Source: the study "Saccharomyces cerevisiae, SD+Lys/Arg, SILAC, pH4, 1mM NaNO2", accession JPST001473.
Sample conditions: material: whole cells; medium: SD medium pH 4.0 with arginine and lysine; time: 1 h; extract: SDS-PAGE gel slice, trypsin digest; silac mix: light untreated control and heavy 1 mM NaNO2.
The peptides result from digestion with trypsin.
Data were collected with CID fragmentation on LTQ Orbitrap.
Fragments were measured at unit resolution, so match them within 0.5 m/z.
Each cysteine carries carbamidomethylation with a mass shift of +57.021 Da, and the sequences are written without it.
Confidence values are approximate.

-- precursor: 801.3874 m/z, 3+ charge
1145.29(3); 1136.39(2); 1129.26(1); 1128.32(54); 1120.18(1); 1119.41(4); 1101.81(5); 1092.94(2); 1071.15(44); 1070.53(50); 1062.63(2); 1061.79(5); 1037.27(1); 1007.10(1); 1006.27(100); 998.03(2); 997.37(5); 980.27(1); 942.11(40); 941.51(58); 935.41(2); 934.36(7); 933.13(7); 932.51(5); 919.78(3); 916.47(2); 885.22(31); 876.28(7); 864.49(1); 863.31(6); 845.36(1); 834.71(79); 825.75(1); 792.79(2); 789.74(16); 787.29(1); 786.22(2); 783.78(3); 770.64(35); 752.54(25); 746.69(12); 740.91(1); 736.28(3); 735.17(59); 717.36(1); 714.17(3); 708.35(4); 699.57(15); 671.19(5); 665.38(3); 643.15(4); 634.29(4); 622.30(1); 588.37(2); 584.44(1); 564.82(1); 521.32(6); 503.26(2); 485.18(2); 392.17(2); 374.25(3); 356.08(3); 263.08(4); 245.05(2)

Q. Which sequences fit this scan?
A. ISENGQRDLDRIAAQTLEEDE
Confidence: 0.99
Could also be: none close

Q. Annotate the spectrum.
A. 263.08 is y2, 392.17 is y3, 521.32 is y4, 634.29 is y5, 863.31 is y7, 934.36 is y8, 1101.81 is y19 2+, 1145.29 is y20 2+, 699.57 is b12 2+, 770.64 is b14 2+, 834.71 is b15 2+, 885.22 is b16 2+, 941.51 is b17 2+, 1006.27 is b18 2+, 1070.53 is b19 2+, 245.05 is y2-H2O, 503.26 is y4-H2O, 932.51 is b17-H2O 2+, 735.17 is y6 or b13 2+, 746.69 is b20-H2O 3+ or b20-NH3 3+, 1128.32 is b20 2+ or b10, 864.49 is y7 isotope, 935.41 is y8 isotope

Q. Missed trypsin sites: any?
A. Count: 2. Location: after R7 and R11.

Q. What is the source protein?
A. Small ribosomal subunit protein eS19A (RPS19A, P07280), residues 124 to 144; it is shared, with other genes numbering 1.